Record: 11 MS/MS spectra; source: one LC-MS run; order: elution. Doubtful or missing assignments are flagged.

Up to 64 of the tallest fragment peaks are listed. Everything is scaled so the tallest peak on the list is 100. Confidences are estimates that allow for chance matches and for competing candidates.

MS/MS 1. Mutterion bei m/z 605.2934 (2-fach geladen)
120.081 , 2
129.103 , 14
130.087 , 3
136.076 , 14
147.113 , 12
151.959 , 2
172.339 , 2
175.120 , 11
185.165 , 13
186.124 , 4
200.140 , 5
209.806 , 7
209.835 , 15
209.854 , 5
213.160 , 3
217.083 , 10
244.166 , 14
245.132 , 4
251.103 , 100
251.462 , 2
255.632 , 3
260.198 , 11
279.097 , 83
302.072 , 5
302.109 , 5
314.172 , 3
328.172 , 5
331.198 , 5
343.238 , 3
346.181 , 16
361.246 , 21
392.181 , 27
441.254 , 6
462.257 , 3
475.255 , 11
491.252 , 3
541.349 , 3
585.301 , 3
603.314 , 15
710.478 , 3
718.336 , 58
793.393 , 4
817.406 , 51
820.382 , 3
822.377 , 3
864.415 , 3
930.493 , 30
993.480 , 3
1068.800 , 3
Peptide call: DYLVDQGSSPK isolated at M+1 (99%)
Source protein: Transcriptional regulator (BSQ49_10155, A0A3Q8CMK5)
Protein's organism: Liquorilactobacillus hordei
Order taken from the database: D1-Y2, G7-S8
Identified fragments:
129.103,y1-H2O
130.087,y1-NH3
136.076,imm. Y
147.113,y1
185.165,LV-CO internal
213.160,LV internal
244.166,y2
251.103,a2
279.097,b2
314.172,y3-NH3
331.198,y3
392.181,b3
475.255,y5
491.252,b4
585.301,y6-H2O
603.314,y6
718.336,y7
817.406,y8
930.493,y9

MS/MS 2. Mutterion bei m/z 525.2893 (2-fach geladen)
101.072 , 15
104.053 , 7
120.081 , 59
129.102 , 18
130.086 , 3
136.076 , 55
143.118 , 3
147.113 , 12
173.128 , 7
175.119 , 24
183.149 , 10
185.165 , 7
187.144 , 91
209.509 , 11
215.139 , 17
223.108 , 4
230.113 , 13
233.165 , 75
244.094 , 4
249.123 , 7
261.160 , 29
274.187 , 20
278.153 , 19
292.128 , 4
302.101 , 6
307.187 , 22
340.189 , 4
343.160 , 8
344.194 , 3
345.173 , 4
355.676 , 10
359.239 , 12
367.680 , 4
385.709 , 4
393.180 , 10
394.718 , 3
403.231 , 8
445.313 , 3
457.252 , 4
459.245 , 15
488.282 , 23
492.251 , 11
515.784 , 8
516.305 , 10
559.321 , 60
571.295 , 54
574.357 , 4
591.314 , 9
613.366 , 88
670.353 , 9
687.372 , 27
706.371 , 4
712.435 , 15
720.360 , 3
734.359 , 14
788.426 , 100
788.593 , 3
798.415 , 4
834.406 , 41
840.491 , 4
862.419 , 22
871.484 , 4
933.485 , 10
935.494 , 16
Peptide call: LFTQAEAIR isolated at M+1 (90%)
Source protein: Luciferase (BSQ49_00515, A0A3S6QR67)
Protein's organism: Liquorilactobacillus hordei
Order taken from the database: A7-I8
Identified fragments:
101.072,imm. Q
120.081,imm. F
175.119,y1
233.165,a2
261.160,b2
344.194,y6++
359.239,y3
385.709,y7-H2O++
394.718,y7++
459.245,y8-H2O++
488.282,y4
515.784,precursor-H2O++
559.321,y5
670.353,y6-NH3
687.372,y6
788.426,y7
935.494,y8

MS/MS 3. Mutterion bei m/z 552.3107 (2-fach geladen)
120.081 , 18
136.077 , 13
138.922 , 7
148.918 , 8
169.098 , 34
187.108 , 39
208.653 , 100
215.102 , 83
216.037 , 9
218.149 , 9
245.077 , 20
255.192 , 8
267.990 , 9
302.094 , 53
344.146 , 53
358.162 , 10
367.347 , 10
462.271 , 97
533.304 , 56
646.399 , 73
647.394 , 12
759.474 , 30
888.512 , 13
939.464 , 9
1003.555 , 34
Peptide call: VDELLAPFAK isolated at M+1 (99%)
Order taken from the database: P7-F8, A9-K10
Identified fragments:
120.081,imm. F
169.098,AP internal
187.108,a2
215.102,b2
218.149,y2
245.077,DE internal
344.146,b3
358.162,DEL internal
462.271,y4
533.304,y5
646.399,y6
759.474,y7
888.512,y8
1003.555,y9

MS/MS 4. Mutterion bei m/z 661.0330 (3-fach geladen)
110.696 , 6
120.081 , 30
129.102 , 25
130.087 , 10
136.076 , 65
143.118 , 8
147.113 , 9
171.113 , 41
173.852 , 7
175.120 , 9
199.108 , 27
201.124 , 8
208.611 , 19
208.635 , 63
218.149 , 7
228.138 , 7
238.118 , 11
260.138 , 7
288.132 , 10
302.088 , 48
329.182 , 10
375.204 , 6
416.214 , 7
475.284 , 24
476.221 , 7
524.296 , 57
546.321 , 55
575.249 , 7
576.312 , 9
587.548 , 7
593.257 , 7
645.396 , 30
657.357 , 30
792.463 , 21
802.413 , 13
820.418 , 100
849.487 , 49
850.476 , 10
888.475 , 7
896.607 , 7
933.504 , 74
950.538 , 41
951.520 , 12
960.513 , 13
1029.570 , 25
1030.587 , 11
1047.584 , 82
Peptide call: KVLGDGSYIPTGFVASGLAK isolated at M+1 (99%)
Source protein: Peptide ABC transporter substrate-binding protein (BSQ49_02080, A0A3S6QMC4)
Protein's organism: Liquorilactobacillus hordei
Order taken from the database: K1-S7, S16-L18
Identified fragments:
120.081,imm. F
129.102,y1-H2O
130.087,y1-NH3
136.076,imm. Y
143.118,LG-CO internal
147.113,y1
171.113,LG internal
199.108,PT internal
201.124,y2-NH3
218.149,y2
329.182,b7++
375.204,GFVA internal
475.284,y5
524.296,y11++
546.321,y6
645.396,y7
657.357,b7
792.463,y8
802.413,b8-H2O
820.418,b8
849.487,y9
933.504,b9
950.538,y10
1029.570,y11-H2O
1047.584,y11

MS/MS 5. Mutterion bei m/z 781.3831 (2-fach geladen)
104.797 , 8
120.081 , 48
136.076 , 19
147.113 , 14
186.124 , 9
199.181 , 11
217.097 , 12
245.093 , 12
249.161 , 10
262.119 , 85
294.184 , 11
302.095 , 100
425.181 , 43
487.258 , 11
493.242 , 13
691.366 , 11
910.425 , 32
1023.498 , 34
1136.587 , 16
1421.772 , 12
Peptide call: FNYLIENDYLEK isolated at M+1 (90%)
Source protein: Ribonucleoside-diphosphate reductase (BSQ49_02845, A0A3Q8CZF3)
Protein's organism: Liquorilactobacillus hordei
Order taken from the database: F1-N2, E6-E11
Identified fragments:
120.081,imm. F
136.076,imm. Y
147.113,y1
245.093,b2-NH3
262.119,b2
425.181,b3
910.425,y7
1023.498,y8
1136.587,y9

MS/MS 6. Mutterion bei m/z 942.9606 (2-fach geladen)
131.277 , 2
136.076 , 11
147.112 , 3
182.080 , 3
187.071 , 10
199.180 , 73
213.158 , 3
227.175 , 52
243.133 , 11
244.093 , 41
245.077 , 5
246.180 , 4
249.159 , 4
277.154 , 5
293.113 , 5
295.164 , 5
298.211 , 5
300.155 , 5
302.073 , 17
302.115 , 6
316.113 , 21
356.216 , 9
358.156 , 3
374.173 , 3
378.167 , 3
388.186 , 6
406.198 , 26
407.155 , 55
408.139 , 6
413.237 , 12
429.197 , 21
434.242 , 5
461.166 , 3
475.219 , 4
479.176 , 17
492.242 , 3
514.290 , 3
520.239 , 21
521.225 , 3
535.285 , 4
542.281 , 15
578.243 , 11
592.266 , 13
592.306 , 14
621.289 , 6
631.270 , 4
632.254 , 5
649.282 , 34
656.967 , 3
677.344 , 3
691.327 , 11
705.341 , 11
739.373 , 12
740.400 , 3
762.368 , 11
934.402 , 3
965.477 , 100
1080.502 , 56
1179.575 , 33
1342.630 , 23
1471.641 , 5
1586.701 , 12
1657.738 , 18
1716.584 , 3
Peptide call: IIADEYVDPEFGTGMVK isolated at M+1 (99%)
Source protein: Valine--tRNA ligase (valS, A0A3Q8CCW3)
Protein's organism: Liquorilactobacillus hordei
Order taken from the database: P9-E10, G14-M15
Identified fragments:
136.076,imm. Y
147.112,y1
187.071,AD internal
199.180,a2
227.175,b2
245.077,DE internal
246.180,y2
293.113,EY internal
298.211,b3
300.155,IAD internal
316.113,ADE internal
378.167,YVD internal
408.139,DEY internal
413.237,b4
429.197,IADE internal
434.242,y4
475.219,YVDP internal
479.176,ADEY internal
535.285,y5
542.281,b5
592.306,y6
677.344,a6
705.341,b6
739.373,y7
965.477,y9
1080.502,y10
1179.575,y11
1342.630,y12
1586.701,y14
1657.738,y15

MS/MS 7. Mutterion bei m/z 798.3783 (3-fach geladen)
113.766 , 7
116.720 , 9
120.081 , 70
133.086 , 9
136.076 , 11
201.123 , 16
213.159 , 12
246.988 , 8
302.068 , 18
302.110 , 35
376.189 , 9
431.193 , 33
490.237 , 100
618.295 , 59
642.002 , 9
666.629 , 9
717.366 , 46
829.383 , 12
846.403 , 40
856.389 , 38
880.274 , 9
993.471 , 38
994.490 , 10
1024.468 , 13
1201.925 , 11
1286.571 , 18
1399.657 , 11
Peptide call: TVHPYEEPAFDLFEVQGNGSR isolated at M+1 (90%)
Source protein: GTP cyclohydrolase 1 type 2 homolog (BSQ49_06475, A0A3S6QU78)
Protein's organism: Liquorilactobacillus hordei
Order taken from the database: T1-V2, H3-E7, P8-A9, F10-D11, G17-R21
Identified fragments:
120.081,imm. F
136.076,imm. Y
201.123,b2
376.189,FDL internal
431.193,PAFD internal
490.237,y5
618.295,y6
717.366,y7
829.383,y8-NH3
846.403,y8
856.389,b7
993.471,y9
1024.468,b9
1286.571,b11
1399.657,b12

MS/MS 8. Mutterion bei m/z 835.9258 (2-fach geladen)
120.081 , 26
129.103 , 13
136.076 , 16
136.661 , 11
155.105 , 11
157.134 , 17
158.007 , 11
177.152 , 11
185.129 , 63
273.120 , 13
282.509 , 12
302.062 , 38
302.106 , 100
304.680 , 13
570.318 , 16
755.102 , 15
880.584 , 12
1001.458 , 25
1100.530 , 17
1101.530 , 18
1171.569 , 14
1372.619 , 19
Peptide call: IAISNAVSETFFENK isolated at M+1 (90%)
Source protein: Aluminum resistance protein (BSQ49_07695, A0A3Q8CMX5)
Protein's organism: Liquorilactobacillus hordei
Order taken from the database: I1-A2, S4-N5, S8-K15
Identified fragments:
120.081,imm. F
129.103,y1-H2O
157.134,a2
185.129,b2
273.120,SNA internal
570.318,b6
1001.458,y8
1100.530,y9
1101.530,y9 iso1
1171.569,y10
1372.619,y12

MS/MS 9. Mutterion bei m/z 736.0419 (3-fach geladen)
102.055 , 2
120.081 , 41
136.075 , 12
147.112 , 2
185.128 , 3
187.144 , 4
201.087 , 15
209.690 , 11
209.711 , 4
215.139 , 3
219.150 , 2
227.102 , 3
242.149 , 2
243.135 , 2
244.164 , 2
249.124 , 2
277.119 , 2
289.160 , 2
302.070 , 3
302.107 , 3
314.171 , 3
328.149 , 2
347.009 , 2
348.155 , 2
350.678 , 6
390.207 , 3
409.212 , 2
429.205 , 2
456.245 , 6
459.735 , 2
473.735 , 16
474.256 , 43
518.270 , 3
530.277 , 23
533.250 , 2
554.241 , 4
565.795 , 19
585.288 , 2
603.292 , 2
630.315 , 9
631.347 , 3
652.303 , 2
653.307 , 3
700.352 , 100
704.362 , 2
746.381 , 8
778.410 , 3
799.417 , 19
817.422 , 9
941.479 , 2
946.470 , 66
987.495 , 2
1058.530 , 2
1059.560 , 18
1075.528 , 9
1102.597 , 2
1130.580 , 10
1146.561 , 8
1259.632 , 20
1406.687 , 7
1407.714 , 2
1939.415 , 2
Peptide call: RPEVTYAELAEFVPEPTEK isolated at M+1 (99%)
Source protein: tRNA uridine 5-carboxymethylaminomethyl modification enzyme MnmG (mnmG, A0A3Q8CXQ8)
Protein's organism: Liquorilactobacillus hordei
Order taken from the database: R1-Y6, P16-E18
Identified fragments:
102.055,imm. E
120.081,imm. F
136.075,imm. Y
147.112,y1
185.128,LA internal
201.087,AE internal
215.139,EL-CO internal
227.102,PE internal
243.135,EL internal
249.124,EF-CO internal
277.119,EF internal
314.171,AEL internal
328.149,EPT internal
348.155,AEF internal
350.678,y6++
409.212,b7++
456.245,y4-H2O
473.735,b8++
474.256,y4
530.277,b9++
554.241,PEPTE internal
565.795,b10++
585.288,y5-H2O
603.292,y5
630.315,b11++
700.352,y6
746.381,b6
799.417,y7
817.422,b7
946.470,b8
1075.528,y9
1130.580,b10
1146.561,y10
1259.632,b11
1406.687,b12

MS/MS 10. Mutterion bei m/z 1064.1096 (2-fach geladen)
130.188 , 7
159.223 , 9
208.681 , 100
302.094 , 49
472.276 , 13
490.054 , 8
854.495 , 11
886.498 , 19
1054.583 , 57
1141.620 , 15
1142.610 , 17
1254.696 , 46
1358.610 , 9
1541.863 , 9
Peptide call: SGTLILSTVLSPAPGVTLGTNK isolated at M+1 (90%)
Source protein: Signal peptidase I (BSQ49_10510, A0A3Q8CAD0)
Protein's organism: Liquorilactobacillus hordei
Order taken from the database: S1-I5, S7-V9, P12-A13, P14-K22
Identified fragments:
472.276,b5
854.495,b9-H2O
886.498,y9
1054.583,y11
1141.620,y12
1254.696,y13
1541.863,y16

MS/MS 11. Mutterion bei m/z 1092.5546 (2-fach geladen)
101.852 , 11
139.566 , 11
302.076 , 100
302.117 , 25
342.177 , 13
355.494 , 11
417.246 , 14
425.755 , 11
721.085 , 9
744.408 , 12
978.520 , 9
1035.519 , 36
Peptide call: VGEM(+15.99)VEFGGLLGYAPVMGVNK isolated at M+1 (60%); something else (40%)
Identified fragments:
417.246,y4
744.408,y7
978.520,y9
1035.519,y10

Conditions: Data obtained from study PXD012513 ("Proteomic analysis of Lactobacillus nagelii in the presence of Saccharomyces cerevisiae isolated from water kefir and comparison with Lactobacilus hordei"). Label-free proteomics of water kefir lactic acid bacteria (Lactobacillus nagelii and Lactobacillus hordei) grown alone or in co-culture with Saccharomyces cerevisiae, to predict metabolic exchange between bacteria and yeast. Cultures were grown in water kefir medium for 10 h in triplicate; this dataset holds a single-culture L. hordei run. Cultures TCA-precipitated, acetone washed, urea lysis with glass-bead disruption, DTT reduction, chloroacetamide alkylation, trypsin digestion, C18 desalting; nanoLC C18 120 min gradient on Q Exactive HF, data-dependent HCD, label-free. The sample: organism: Liquorilactobacillus hordei; strain: TMW 1.1822; material: whole culture cells; treatment: none (single culture); time: 10 hour; medium: water kefir medium. Peptides were generated by digestion with trypsin. Tandem mass spectra were obtained on Q Exactive HF by means of HCD fragmentation.